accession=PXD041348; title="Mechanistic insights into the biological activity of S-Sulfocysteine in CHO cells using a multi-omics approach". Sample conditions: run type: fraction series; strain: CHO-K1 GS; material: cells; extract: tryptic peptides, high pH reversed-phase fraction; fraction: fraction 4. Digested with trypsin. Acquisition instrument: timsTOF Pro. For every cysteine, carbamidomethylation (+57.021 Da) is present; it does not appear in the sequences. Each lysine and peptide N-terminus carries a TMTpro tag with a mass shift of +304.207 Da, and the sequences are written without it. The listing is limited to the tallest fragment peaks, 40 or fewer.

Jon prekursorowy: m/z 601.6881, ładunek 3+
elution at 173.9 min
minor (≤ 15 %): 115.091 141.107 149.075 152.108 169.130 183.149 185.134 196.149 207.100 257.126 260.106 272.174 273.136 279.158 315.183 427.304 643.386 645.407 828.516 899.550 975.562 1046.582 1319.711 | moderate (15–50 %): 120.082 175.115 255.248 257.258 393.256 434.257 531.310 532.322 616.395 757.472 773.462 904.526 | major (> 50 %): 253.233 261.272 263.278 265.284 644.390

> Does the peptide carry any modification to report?
No, none to report.

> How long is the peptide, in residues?
It has 13 residues.

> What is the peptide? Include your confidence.
EPLLAAMQIFLPR
Certainty: 99%
Not ruled out: n/a

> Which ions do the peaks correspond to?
{"272.174": "y2", "532.322": "y4", "645.407": "y5", "773.462": "y6", "1046.582": "y9", "434.257": "b1", "531.310": "b2", "644.390": "b3", "757.472": "b4", "828.516": "b5", "899.550": "b6", "616.395": "a3", "260.106": "int(MQ)", "120.082": "imm. F"}